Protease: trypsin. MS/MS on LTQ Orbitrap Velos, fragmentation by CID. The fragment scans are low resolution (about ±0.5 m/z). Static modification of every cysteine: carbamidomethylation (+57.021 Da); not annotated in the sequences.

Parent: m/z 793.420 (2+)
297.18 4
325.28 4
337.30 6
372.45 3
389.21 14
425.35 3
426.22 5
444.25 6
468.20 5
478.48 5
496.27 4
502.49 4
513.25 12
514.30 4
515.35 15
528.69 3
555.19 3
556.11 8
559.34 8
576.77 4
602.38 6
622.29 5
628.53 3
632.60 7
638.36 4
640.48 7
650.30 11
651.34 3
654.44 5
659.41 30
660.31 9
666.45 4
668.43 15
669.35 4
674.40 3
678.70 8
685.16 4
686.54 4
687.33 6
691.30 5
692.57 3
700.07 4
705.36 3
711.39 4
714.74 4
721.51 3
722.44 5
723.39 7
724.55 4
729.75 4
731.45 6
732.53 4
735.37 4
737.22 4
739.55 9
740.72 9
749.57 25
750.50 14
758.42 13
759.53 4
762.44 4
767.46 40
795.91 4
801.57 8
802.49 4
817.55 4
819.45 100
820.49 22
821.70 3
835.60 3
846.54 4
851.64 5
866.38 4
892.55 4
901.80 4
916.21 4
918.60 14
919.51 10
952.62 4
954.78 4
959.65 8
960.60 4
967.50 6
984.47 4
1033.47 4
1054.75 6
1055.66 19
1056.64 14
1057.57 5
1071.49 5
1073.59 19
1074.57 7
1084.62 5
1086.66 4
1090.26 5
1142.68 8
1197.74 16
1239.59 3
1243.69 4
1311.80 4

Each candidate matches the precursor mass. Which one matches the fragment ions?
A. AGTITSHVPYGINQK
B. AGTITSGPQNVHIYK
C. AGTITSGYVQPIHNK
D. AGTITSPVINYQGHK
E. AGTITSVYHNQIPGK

Option A. In terms of matched b and y ions, the counts are 20 for A, 12 for B, 9 for C, 11 for D and 9 for E.

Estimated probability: 99%
Peak labels: 819.45 is y7; 767.46 is b8; 820.49 is y7 M+1; 1055.66 is y9; 1197.74 is b12; 668.43 is b7; 389.21 is y3; 918.60 is y8; 1056.64 is y9 M+1; 513.25 is b6-H2O; 919.51 is y8 M+1; 1142.68 is y10; 559.34 is y5; 444.25 is b5; 1084.62 is b11; 426.22 is b5-H2O; 722.44 is y6; 325.28 is b4-H2O; 846.54 is b9-H2O; 669.35 is b7 M+1; 502.49 is y4; 1243.69 is y11; 514.30 is b6-H2O M+1; 1311.80 is b13